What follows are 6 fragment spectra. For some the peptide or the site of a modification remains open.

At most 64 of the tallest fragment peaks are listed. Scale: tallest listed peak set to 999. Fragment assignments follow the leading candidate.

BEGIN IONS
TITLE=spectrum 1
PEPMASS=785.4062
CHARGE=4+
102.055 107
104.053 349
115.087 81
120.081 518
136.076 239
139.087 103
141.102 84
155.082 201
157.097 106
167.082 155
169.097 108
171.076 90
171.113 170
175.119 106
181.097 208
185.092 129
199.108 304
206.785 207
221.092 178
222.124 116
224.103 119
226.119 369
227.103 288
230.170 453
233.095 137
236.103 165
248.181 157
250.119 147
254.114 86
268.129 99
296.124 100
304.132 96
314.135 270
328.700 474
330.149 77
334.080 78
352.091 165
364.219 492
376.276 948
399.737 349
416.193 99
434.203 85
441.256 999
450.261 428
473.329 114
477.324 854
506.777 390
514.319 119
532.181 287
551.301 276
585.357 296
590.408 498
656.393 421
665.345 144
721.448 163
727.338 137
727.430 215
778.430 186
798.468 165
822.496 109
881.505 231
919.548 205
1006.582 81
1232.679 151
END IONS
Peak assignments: none
Proposed sequence: unassigned

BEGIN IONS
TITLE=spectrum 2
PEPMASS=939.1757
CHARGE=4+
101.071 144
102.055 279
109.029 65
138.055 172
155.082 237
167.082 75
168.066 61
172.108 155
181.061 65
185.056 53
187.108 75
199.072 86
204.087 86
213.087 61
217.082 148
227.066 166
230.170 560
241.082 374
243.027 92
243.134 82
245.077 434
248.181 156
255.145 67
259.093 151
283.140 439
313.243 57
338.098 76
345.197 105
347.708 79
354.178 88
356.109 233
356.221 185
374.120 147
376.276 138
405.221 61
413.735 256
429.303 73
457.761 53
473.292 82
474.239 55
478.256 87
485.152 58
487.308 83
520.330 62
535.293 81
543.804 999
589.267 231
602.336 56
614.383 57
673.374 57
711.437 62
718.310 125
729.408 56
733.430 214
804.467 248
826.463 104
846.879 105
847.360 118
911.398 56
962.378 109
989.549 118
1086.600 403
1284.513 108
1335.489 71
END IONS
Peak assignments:
733.430 → y4
804.467 → y5 +A
989.549 → y7 +GQ
1086.600 → y8 +P
543.804 → y8 2+
345.197 → b1 +(+229.16)-D
474.239 → b2 +E
589.267 → b3 +D
718.310 → b4 +E
847.360 → b5 +E
962.378 → b6 +D
1335.489 → b9 +EED
846.879 → b10 2+ +K(+229.16)
911.398 → b11 2+ +E
1284.513 → b17 2+
243.134 → y2-H2O
457.761 → y6-H2O 2+
535.293 → y8-NH3 2+
283.140 → int(PGQ)
354.178 → int(PGQA)
356.109 → int(EDE-H2O)
374.120 → int(EDE)
602.336 → int(EDK(+229.16))
614.383 → int(GQAK(+229.16))
673.374 → int(AK(+229.16)DE)
711.437 → int(PGQAK(+229.16))
826.463 → int(PGQAK(+229.16)D)
101.071 → immonium Q
102.055 → immonium E
230.170 → cleaved tag
Proposed sequence: (+229.16)-DEDEEDEEDK(+229.16)EEDEEEDVPGQAK(+229.16)DEL as its M+1 isotope
Probability correct: 99%
Share of listed intensity explained: 57%
Protein match: Calreticulin (CALR, P27797)

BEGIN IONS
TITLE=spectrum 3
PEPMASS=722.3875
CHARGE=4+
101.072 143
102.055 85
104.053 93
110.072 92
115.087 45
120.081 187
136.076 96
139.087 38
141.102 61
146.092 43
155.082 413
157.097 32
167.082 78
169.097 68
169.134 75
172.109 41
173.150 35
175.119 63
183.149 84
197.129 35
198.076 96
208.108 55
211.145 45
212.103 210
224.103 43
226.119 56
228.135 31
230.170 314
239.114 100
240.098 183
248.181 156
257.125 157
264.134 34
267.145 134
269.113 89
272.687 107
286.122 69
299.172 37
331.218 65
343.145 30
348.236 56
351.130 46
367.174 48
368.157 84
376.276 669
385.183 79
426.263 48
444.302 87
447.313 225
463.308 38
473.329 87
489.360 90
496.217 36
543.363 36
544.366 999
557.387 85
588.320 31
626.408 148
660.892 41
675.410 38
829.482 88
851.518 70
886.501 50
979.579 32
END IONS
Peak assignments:
376.276 → y1 +K(+229.16)
447.313 → y2 +A
544.366 → y3 +P
272.687 → y3 2+
675.410 → y4 +M
829.482 → y6 +PG
886.501 → y7 +G
331.218 → b1 +(+229.16)-T
444.302 → b2 +L
557.387 → b3 +L
626.408 → b4-H3PO4
851.518 → b6-H3PO4
979.579 → b7-H3PO4
212.103 → int(GPG)
286.122 → int(PGM)
299.172 → int(QVA)
343.145 → int(GPGM)
385.183 → int(QQQ)
101.072 → immonium Q
104.053 → immonium M
230.170 → cleaved tag
Proposed sequence: (+229.16)-TLLS(+79.97)PQQQQQQQVALGPGMPAK(+229.16)
Probability correct: 99%
Error: -1.1 ppm
Share of listed intensity explained: 52%
Protein match: Histone-lysine N-methyltransferase 2D (KMT2D, O14686)

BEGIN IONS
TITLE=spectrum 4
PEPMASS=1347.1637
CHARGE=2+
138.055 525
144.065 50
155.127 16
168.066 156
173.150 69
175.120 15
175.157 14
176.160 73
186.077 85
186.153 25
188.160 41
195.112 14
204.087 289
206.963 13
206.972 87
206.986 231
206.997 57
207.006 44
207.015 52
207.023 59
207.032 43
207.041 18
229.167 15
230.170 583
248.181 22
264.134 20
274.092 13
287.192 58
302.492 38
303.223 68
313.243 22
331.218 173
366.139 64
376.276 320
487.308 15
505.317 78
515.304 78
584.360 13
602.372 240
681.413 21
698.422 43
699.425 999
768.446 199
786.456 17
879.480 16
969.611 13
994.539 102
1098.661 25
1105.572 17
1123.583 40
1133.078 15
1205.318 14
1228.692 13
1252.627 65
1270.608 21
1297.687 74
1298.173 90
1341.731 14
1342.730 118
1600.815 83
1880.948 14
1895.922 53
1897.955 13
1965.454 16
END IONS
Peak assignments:
376.276 → y1 +K(+229.16)
505.317 → y2 +E
602.372 → y3 +P
699.425 → y4 +P
331.218 → b1 +(+229.16)-T
515.304 → b3 +PS
969.611 → b5 +PK(+229.16)
1098.661 → b6 +E
1342.730 → b8 +ED
1600.815 → b10 +EE
584.360 → y3-H2O
681.413 → y4-H2O
768.446 → y5-H3PO4
994.539 → y7-H3PO4
1123.583 → y8-H3PO4
1252.627 → y9-H3PO4
1895.922 → b13-H3PO4
303.223 → a1
487.308 → a3
1297.687 → prec-H3PO4 2+
195.112 → int(PP)
230.170 → cleaved tag
1298.173 → prec-H3PO4 2+ iso1
Proposed sequence: (+229.16)-TPSPK(+229.16)EEDEEPES(+79.97)PPEK(+229.16) as its M+1 isotope
Probability correct: 99%
Share of listed intensity explained: 59%
Protein match: Nuclear ubiquitous casein and cyclin-dependent kinase substrate 1 (NUCKS1, Q9H1E3)

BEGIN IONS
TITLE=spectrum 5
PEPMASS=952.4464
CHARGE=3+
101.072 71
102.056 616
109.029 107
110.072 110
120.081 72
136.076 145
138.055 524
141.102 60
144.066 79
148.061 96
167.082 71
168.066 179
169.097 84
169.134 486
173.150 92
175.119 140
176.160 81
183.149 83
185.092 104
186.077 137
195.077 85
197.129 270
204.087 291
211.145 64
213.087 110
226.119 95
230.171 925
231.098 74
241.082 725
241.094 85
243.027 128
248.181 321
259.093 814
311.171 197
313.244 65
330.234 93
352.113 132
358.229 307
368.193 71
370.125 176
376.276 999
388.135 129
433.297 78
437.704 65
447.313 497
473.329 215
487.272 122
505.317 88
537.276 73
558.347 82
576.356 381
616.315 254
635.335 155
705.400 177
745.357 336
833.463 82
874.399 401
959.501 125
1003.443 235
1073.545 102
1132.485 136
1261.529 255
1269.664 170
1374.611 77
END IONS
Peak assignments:
376.276 → y1 +K(+229.16)
447.313 → y2 +A
576.356 → y3 +E
705.400 → y4 +E
833.463 → y5 +Q
358.229 → b1 +(+229.16)-Q
487.272 → b2 +E
616.315 → b3 +E
745.357 → b4 +E
874.399 → b5 +E
1003.443 → b6 +E
1132.485 → b7 +E
1261.529 → b8 +E
1374.611 → b9 +L
558.347 → y3-H2O
959.501 → y7-H3PO4
1073.545 → y8-H3PO4
537.276 → y8-H3PO4 2+
1269.664 → y10-H3PO4
635.335 → y10-H3PO4 2+
330.234 → a1
311.171 → int(PVN)
368.193 → int(PVNG)
370.125 → int(EEE-H2O)
388.135 → int(EEE)
101.072 → immonium Q
102.056 → immonium E
230.171 → cleaved tag
Proposed sequence: (+229.16)-QEEEEEEELLPVNGS(+79.97)QEEAK(+229.16) as its M+1 isotope
Probability correct: 99%
Share of listed intensity explained: 53%
Protein match: Podocalyxin-like protein 2 (PODXL2, Q9NZ53)

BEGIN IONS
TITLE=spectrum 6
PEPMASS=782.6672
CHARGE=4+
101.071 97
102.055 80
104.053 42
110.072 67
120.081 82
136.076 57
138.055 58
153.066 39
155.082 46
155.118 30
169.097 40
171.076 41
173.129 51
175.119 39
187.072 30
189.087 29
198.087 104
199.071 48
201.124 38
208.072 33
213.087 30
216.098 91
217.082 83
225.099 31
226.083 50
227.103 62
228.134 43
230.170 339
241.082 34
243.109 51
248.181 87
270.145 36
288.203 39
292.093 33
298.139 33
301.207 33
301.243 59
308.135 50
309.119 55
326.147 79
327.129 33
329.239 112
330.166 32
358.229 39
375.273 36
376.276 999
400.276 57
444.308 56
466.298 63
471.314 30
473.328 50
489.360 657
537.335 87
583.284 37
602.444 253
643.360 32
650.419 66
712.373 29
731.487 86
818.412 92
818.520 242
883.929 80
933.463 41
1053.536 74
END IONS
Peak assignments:
376.276 → y1 +K(+229.16)
489.360 → y2 +I
602.444 → y3 +L
731.487 → y4 +E
818.520 → y5 +S
329.239 → b1 +(+229.16)-V
466.298 → b2 +H
537.335 → b3 +A
650.419 → b4 +I
1053.536 → b7 +QC(+57.02)D
712.373 → b10 2+ +VRD
818.412 → b12 2+ +PD
883.929 → b13 2+ +M
933.463 → b14 2+ +V
301.243 → a1
173.129 → int(TV-CO)
189.087 → int(SE-CO)
198.087 → int(NT-H2O)
199.071 → int(SE-H2O)
201.124 → int(TV)
213.087 → int(DP)
216.098 → int(NT)
217.082 → int(SE)
228.134 → int(VQ)
243.109 → int(QN)
330.166 → int(SEL)
101.071 → immonium Q
102.055 → immonium E
104.053 → immonium M
110.072 → immonium H
230.170 → cleaved tag
Proposed sequence: (+229.16)-VHAIQC(+57.02)DVRDPDMVQNTVSELIK(+229.16) as its M+2 isotope
Probability correct: 90%
Could also be: (+229.16)-VHAIQC(+57.02)DVRDPDMVQN(+0.98)TVSELIK(+229.16) as its M+1 isotope (confidence 5%)
Either deamidation, or the instrument picked a heavier isotope.
Share of listed intensity explained: 74%
Protein match: 2,4-dienoyl-CoA reductase [(3E)-enoyl-CoA-producing], mitochondrial (DECR1, Q16698)

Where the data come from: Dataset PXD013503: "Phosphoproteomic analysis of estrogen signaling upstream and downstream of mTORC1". The sample was taken from Homo sapiens. Mass spectrometer used: Q Exactive.